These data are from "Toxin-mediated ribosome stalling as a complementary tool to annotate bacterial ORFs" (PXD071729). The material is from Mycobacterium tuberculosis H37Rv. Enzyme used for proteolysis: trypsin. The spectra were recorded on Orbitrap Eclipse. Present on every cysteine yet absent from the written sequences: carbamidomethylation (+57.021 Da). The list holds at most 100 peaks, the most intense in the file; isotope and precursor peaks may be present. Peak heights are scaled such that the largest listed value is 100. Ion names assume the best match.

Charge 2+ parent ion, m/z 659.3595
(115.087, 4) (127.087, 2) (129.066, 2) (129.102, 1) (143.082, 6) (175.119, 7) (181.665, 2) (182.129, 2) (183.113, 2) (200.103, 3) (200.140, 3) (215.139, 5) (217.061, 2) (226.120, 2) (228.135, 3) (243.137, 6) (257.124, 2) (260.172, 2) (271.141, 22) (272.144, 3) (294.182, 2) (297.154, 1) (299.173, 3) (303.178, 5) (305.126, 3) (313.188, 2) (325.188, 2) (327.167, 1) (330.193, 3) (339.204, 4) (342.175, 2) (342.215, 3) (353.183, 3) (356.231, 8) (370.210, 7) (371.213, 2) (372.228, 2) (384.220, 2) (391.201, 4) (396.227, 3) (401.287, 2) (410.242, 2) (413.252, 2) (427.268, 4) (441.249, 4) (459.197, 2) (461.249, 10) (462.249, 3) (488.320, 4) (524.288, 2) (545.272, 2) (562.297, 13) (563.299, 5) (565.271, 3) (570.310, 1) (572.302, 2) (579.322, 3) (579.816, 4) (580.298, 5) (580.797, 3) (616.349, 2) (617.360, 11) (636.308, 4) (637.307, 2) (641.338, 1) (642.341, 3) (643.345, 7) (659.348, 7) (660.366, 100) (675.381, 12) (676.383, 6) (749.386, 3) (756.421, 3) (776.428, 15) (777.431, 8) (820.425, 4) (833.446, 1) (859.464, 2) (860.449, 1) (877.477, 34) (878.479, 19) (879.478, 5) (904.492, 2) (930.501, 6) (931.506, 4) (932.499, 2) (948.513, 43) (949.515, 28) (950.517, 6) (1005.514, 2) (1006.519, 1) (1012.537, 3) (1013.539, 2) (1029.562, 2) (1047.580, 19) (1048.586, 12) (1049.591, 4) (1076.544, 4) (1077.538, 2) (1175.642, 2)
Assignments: 175.119: y1, 303.178: y2, 461.249: y4, 562.297: y5, 675.381: y6, 776.428: y7, 877.477: y8, 948.513: y9, 1047.580: y10, 1175.642: y11, 143.082: b2, 271.141: b3, 370.210: b4, 441.249: b5, 643.345: b7, 756.421: b8, 545.272: y5-NH3, 859.464: y8-H2O, 860.449: y8-NH3, 930.501: y9-H2O, 579.322: y11-H2O^2, 579.816: y11-NH3^2, 353.183: b4-NH3, 115.087: a2, 342.215: a4, 413.252: a5, 200.103: internal-AQ, 200.140: internal-QV-CO, 215.139: internal-TL, 228.135: internal-QV, 299.173: internal-AQV, 272.144: b3 iso1, 371.213: b4 iso1, 462.249: y4 iso1, 563.299: y5 iso1, 676.383: y6 iso1, 777.431: y7 iso1, 878.479: y8 iso1, 879.478: y8 iso2, 931.506: y9-H2O iso1, 949.515: y9 iso1, 950.517: y9 iso2, 1048.586: y10 iso1, 1049.591: y10 iso2
Rank 1: AAQVATTLTGTQR
Reliability: near certain
PTMs: none; Monoisotopic mass: 1316.7048 Da; Error: -0.3 ppm; Backbone bonds with an ion: 10 of 12; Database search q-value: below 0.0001
Further peaks fit a co-eluting peptide: LEAGQALASSPM[Oxidation]K, charge 2, m/z 659.84; its peaks: 243.137: b2, 391.201: y3, 565.271: y5, 636.308: y6, 749.386: y7, 820.425: y8, 1076.544: y11